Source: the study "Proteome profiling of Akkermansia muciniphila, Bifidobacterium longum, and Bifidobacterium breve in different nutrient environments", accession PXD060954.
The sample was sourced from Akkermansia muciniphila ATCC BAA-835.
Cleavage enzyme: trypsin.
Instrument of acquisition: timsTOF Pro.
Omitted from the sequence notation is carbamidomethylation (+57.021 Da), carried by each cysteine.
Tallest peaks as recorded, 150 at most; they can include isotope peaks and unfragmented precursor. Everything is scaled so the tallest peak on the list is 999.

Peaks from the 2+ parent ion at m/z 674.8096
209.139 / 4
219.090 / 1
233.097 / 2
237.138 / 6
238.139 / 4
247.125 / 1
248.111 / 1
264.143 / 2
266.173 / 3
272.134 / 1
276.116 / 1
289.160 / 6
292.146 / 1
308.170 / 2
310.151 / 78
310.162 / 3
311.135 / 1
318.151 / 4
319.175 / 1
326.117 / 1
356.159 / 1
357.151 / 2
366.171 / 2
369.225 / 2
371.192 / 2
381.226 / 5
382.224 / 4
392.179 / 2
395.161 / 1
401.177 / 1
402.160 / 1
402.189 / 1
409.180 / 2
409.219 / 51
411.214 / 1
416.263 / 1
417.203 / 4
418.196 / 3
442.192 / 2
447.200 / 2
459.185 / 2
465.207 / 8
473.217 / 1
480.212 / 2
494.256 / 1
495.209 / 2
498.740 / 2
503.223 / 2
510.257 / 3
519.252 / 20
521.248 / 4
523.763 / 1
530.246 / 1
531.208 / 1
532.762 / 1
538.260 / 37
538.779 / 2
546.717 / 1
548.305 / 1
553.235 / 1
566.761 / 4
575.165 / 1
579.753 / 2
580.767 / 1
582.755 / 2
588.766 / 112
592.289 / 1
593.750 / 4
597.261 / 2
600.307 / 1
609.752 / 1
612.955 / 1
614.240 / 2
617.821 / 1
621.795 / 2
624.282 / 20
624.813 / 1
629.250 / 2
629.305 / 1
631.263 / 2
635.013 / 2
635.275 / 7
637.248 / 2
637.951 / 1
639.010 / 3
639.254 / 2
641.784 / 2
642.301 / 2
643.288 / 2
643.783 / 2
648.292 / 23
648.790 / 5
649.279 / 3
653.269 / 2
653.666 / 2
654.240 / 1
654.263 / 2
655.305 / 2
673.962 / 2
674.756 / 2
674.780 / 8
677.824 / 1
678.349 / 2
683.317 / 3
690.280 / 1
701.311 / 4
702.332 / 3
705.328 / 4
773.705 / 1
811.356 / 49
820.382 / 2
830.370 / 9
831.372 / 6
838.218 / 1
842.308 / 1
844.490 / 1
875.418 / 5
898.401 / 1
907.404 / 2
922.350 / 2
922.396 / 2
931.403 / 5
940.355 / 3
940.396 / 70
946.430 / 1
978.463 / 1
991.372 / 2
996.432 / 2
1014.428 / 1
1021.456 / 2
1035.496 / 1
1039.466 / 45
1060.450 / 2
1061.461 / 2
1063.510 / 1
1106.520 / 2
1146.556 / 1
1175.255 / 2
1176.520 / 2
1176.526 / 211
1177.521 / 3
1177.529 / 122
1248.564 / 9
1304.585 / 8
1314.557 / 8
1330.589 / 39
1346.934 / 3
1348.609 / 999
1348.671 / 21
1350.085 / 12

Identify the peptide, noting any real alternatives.
TAHVEYETENR 0.99

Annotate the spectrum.
1348.609 prec | 1176.526 y9 | 1177.529 y9 13C | 588.766 y9^2 | 310.151 b3 | 940.396 y7 | 409.219 b4 | 811.356 y6 | 1039.466 y8 | 538.260 b5 | 648.292 y5 | 624.282 y10^2 | 519.252 y4 | 830.370 b7 | 831.372 b7 13C | 289.160 y2 | 381.226 a4 | 1177.521 y9 13C | 683.317 b6-H2O | 922.396 y7-H2O | 1061.461 b9 13C | 631.263 y5-NH3 | 1060.450 b9 | 308.170 internal-AHV | 392.179 internal-VEY | 1021.456 y8-H2O | 272.134 y2-NH3 | 401.177 y3-NH3

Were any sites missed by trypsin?
Zero.

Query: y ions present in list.
y2, y4, y5, y6, y7, y8, y9 and y10.

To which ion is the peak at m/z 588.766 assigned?
m/z 588.766, ion y9^2, the last 9 residues (HVEYETENR), charge 2+.